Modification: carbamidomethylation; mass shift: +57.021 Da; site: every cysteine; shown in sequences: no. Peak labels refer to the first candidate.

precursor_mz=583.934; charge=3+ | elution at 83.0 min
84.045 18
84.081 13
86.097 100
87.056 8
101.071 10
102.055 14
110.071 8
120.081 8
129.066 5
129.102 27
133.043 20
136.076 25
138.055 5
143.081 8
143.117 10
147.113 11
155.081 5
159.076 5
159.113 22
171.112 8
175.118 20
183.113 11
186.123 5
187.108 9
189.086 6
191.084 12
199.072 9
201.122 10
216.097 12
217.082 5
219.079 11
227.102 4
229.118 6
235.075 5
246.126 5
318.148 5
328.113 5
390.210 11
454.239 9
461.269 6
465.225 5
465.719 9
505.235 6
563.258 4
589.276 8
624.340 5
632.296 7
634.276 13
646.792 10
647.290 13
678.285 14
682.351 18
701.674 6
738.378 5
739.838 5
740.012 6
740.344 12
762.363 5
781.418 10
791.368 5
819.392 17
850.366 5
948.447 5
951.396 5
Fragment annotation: 86.097 = immonium L/I | 129.102 = y1-H2O | 136.076 = immonium Y | 133.043 = immonium C(cam) | 84.045 = immonium E-H2O | 102.055 = immonium E | 84.081 = immonium K-NH3 | 740.344 = y12^2+ | 147.113 = y1 | 87.056 = immonium N | 110.071 = immonium H | 461.269 = y4 | 624.340 = y5 | 738.378 = y6 | 186.123 = a2
Ranking:
  VNGHEDSLCNYTNVK: 0.90
Share of listed intensity explained: 40%
Bonds covered: 5 of 14
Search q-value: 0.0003
Source protein: Glutamyl-tRNA synthetase (TRIADDRAFT_54976, B3RQG2)
Position in protein: 127-141
Measured neutral mass: 1748.780 Da
Stretches of unproven order: V1-G3, H4-C9, T12-V14
Probable second peptide in the scan: TNCIDCLDR, charge 2, m/z 583.75; its peaks: 175.118 = y1 | 216.097 = b2 | 563.258 = y4 | 678.285 = y5 | 791.368 = y6 | 951.396 = y7

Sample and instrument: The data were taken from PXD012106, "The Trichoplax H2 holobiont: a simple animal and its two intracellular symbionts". The specimen is from Trichoplax sp. H2. The sample: material: whole animals. Digestion was done with trypsin. Instrument: Q Exactive; fragmentation: HCD.